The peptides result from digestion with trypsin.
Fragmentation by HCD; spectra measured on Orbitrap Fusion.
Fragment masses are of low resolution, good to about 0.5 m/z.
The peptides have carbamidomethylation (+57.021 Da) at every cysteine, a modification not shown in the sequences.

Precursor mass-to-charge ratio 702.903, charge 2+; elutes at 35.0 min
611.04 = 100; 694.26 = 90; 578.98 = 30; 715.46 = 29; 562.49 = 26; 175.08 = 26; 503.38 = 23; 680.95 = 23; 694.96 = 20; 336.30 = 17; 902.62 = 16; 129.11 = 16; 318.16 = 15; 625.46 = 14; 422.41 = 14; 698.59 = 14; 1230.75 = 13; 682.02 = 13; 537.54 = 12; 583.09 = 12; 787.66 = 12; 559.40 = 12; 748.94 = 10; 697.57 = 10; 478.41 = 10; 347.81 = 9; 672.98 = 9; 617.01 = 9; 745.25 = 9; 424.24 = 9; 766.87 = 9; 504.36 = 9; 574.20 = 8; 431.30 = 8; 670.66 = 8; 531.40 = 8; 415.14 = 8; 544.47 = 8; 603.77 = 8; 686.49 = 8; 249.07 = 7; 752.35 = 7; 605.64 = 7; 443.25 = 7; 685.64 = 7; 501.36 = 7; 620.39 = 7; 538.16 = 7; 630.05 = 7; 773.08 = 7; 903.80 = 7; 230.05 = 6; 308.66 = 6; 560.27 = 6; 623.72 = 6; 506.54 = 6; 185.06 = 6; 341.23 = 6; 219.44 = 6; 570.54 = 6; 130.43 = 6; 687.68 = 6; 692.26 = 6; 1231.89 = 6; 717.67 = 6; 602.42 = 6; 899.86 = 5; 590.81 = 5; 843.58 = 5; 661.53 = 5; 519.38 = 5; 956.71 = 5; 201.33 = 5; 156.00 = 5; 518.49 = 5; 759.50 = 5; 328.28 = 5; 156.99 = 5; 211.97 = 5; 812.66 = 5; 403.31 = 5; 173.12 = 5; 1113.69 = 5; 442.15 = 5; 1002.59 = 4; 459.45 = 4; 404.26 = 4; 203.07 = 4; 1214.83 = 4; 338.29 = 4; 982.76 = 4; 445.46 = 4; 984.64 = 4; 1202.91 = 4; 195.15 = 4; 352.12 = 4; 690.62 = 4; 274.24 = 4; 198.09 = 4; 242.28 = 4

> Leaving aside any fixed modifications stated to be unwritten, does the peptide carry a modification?
No, there is none to report.

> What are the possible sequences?
1. TFSILKPDATRR (confidence 0.99)

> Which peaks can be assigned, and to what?
* 175.08 = y1
* 318.16 = b3-H2O
* 336.30 = b3
* 422.41 = y7^2+
* 431.30 = b4-H2O
* 503.38 = y4
* 504.36 = y4 isotope
* 544.47 = b5-H2O
* 562.49 = b5
* 578.98 = y10^2+
* 690.62 = b6
* 694.26 = precursor-H2O^2+
* 715.46 = y6
* 787.66 = b7
* 843.58 = y7
* 902.62 = b8
* 903.80 = b8 isotope
* 1230.75 = b11
* 1231.89 = b11 isotope